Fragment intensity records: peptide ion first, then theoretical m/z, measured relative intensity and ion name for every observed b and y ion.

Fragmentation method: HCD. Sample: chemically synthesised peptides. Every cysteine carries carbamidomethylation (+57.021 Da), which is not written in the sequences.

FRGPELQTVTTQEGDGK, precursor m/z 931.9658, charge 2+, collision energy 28
{147.113, 29%}(y1) {204.134, 100%}(y2) {319.161, 29%}(y3) {376.183, 43%}(y4)
{505.225, 29%}(y5) {587.294, 29%}(b5) {734.332, 14%}(y7) {828.436, 29%}(b7)
{835.379, 57%}(y8) {929.484, 14%}(b8) {1028.552, 57%}(b9) {1129.600, 29%}(b10)
{1230.648, 29%}(b11) {1358.706, 29%}(b12) {1487.749, 29%}(b13) {1544.770, 29%}(b14)
{1659.797, 57%}(b15)

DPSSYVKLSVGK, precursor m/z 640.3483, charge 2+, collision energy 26
{147.113, 2%}(y1) {204.134, 7%}(y2) {213.087, 3%}(b2) {300.119, 4%}(b3)
{303.203, 2%}(y3) {387.151, 2%}(b4) {390.235, 4%}(y4) {490.792, 3%}(y9(2+))
{503.319, 3%}(y5) {534.308, 9%}(y10(2+)) {550.214, 2%}(b5) {582.835, 100%}(y11(2+))
{649.283, 4%}(b6) {730.482, 8%}(y7) {890.462, 2%}(b8) {893.545, 8%}(y8)
{977.494, 1%}(b9) {980.578, 8%}(y9) {1067.609, 7%}(y10) {1076.562, 1%}(b10)

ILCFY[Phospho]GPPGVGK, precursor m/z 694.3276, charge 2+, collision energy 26
{147.113, 2%}(y1) {204.134, 16%}(y2) {227.175, 19%}(b2) {303.203, 2%}(y3)
{360.224, 4%}(y4) {387.206, 17%}(b3) {457.277, 4%}(y5) {501.228, 2%}(y9(2+))
{534.274, 2%}(b4) {554.330, 11%}(y6) {581.244, 100%}(y10(2+)) {611.351, 22%}(y7)
{637.786, 18%}(y11(2+)) {777.304, 5%}(b5) {834.326, 4%}(b6) {854.381, 23%}(y8)
{1001.449, 31%}(y9) {1028.431, 1%}(b8) {1085.453, 2%}(b9) {1161.480, 25%}(y10)
{1184.521, 6%}(b10) {1274.564, 1%}(y11)

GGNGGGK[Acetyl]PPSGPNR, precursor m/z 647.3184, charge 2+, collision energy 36
{115.050, 1%}(b2) {175.119, 2%}(y1) {229.093, 2%}(b3) {286.115, 2%}(b4)
{343.136, 2%}(b5) {362.690, 12%}(y7(2+)) {400.158, 7%}(b6) {443.236, 2%}(y4)
{530.268, 6%}(y5) {627.321, 12%}(y6) {724.374, 100%}(y7) {894.479, 4%}(y8)
{951.501, 8%}(y9) {1008.522, 7%}(y10) {1065.544, 6%}(y11)